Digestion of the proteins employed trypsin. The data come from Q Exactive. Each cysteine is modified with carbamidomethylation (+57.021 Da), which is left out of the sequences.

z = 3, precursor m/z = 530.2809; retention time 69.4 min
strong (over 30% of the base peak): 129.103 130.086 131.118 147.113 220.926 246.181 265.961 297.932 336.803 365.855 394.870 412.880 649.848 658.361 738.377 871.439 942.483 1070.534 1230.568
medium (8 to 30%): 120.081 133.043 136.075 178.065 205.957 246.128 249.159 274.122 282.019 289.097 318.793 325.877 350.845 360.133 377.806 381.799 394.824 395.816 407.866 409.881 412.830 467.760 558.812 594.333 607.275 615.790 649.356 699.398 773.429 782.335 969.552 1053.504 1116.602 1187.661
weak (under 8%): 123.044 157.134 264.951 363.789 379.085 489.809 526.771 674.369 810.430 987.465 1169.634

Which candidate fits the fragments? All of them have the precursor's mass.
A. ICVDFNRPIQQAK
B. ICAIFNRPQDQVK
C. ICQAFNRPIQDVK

C

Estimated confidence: very high
Peak identities:
246.181: y2+
738.377: y12++
147.113: y1+
129.103: y1-H2O+
658.361: y11++
130.086: y1-NH3+
649.848: y11-NH3++
274.122: b2+
594.333: y10++
246.128: a2+
133.043: imm(C(cam))
360.133: internal CQA
649.356: y11-H2O++
969.552: y8+
699.398: y6+
558.812: y9++
1187.661: y10+
120.081: imm(F)
1116.602: y9+
1169.634: y10-H2O+